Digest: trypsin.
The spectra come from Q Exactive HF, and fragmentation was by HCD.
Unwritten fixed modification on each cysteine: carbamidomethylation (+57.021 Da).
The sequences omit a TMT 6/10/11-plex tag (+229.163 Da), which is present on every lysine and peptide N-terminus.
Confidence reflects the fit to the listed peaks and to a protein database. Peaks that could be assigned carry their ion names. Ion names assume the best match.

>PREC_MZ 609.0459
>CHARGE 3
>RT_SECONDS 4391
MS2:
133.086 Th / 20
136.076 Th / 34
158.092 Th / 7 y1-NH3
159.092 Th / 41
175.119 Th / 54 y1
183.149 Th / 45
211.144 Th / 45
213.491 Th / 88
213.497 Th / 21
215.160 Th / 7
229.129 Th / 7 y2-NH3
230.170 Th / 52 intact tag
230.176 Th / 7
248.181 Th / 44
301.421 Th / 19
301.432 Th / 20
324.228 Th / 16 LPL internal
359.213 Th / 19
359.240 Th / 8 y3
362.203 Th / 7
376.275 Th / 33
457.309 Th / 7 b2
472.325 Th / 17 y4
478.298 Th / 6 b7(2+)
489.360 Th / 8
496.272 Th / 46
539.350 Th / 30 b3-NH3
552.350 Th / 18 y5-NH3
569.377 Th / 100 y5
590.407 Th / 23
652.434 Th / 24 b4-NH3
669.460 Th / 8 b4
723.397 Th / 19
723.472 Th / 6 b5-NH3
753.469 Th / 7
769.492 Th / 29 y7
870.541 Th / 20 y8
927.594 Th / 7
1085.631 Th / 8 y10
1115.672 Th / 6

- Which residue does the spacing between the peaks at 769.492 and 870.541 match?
  The difference is 101.049, which corresponds to threonine (T), residue mass 101.048.

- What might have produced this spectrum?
  #1 RAVLASQTSLPLLAR (firm, 99%)